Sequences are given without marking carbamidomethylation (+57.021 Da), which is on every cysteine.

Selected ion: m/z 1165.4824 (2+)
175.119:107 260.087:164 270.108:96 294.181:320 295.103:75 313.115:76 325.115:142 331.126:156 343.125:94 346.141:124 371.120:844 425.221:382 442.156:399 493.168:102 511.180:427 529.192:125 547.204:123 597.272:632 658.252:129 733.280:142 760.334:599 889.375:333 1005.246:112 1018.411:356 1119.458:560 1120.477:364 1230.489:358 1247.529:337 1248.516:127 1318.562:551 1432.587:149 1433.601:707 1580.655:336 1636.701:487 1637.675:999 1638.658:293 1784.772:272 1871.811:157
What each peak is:
260.087,SGD internal
294.181,y2
331.126,SGDA internal
371.120,b4-H2O
425.221,y3
442.156,b5-H2O
529.192,b6-H2O
547.204,b6
597.272,y5
733.280,b8-H2O
760.334,y6
889.375,y7
1018.411,y8
1119.458,y9
1230.489,y10-NH3
1247.529,y10
1318.562,y11
1432.587,y12
1636.701,y14
Best candidate: ESGDASFGFNAQTEEYGDMFK
Estimated probability: 99%
Modified residues: none
Molecular formula: C101H140N24O38S
Theoretical neutral mass: 2328.9481 Da
Precursor error: +0.9 ppm
Bond coverage: 12 of 20
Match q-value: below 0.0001
Source protein: Chaperonin GroEL (groEL, Q5LV15)
Residues: 471-491
Organism: Ruegeria pomeroyi
Residues whose order the peaks leave open: E1-S6, G8-F9, G17-D18, F20-K21

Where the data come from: Organisms in this study: Alteromonas macleodii and Ruegeria pomeroyi DSS-3. Recorded for this sample: strain: DSS-3; material: cells; medium: acetate. The protein sample was treated with trypsin for digestion. Which instrument? Orbitrap Fusion.